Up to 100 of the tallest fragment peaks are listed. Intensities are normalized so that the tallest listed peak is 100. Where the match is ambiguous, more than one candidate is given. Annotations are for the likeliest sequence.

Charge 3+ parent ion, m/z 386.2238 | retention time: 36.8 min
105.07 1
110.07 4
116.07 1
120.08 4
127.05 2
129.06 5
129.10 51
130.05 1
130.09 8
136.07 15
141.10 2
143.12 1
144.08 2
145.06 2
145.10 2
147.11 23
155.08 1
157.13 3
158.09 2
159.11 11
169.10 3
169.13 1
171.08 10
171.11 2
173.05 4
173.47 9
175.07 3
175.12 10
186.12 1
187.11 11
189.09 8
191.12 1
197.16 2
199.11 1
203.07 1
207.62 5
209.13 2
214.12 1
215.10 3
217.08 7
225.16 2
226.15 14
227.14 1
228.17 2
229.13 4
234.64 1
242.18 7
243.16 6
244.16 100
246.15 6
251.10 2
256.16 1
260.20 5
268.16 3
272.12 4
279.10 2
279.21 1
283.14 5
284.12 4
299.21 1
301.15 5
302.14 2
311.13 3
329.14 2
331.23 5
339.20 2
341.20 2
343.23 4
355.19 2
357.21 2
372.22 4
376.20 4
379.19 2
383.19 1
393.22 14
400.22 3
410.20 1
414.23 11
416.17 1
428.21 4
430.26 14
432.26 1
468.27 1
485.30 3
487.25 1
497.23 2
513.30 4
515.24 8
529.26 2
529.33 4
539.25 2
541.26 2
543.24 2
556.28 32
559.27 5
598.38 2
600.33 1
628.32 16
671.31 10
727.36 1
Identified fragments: 147.11 y1 +K; 244.16 y2 +P; 343.23 y3 +V; 430.26 y4 +S; 529.33 y5 +V; 242.18 b2 +LK; 299.21 b3 +G; 414.23 b4 +D; 207.62 b4^2; 513.30 b5 +V; 628.32 b6 +D; 129.10 y1-H2O; 130.09 y1-NH3; 226.15 y2-H2O; 227.14 y2-NH3; 256.16 y5-H2O^2; 225.16 b2-NH3; 141.10 b3-H2O^2; 199.11 b4-NH3^2; 355.19 b7-H2O^2; 485.30 a5; 600.33 a6; 272.12 GDV internal; 284.12 DVS-H2O internal; 301.15 KGD internal; 302.14 DVS internal; 400.22 KGDV internal
Peptide call: LKGDVDVSVPK [99%]
PTMs: none
Mass error: -0.3 ppm
Backbone bonds with an ion: 9 of 10
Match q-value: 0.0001

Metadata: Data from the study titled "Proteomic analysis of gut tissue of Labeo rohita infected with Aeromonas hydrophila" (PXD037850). Taxon: Labeo rohita. Conditions of this sample: material: intestine tissue; treatment: vehicle (PBS injection); time: 48 hours post infection. The digest was prepared with trypsin. Instrument and fragmentation method: Orbitrap Fusion, HCD.